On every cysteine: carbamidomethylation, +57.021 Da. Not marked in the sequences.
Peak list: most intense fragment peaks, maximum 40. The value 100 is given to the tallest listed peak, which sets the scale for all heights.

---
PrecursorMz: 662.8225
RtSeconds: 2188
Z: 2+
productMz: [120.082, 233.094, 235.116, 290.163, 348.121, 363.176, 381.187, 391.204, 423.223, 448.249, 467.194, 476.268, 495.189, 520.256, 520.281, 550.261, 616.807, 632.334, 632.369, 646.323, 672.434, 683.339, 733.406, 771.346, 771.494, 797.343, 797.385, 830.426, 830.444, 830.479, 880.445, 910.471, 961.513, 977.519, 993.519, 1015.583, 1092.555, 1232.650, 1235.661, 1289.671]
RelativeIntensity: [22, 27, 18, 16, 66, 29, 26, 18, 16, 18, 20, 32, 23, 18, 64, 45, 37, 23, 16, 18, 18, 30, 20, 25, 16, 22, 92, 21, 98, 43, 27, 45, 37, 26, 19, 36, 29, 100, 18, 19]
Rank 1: TMDFPTPAAAFR [0.90]
PTMs: none; Formula: C60H89N15O17S; Error: +1.7 ppm; Cleavages seen: 4 of 11; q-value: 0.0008; Protein match: NFU1 iron-sulfur cluster scaffold homolog, mitochondrial (Nfu1, Q9QZ23); Residues: 83-94; Organism: Mus musculus; Residues the ladder does not order: T1-M2, T6-R12
Fragment ions:
* 733.406 = y7
* 830.444 = y8
* 977.519 = y9
* 1092.555 = y10
* 233.094 = b2
* 348.121 = b3
* 495.189 = b4
* 467.194 = a4
* 120.082 = imm(F)

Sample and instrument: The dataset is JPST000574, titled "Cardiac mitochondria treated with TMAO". The sample originates from Mus musculus. Sample details: run type: fraction series; material: cardiac mitochondria; extract: SDS-PAGE in-gel tryptic digest. The protease used was trypsin. Spectrometer: TripleTOF 5600.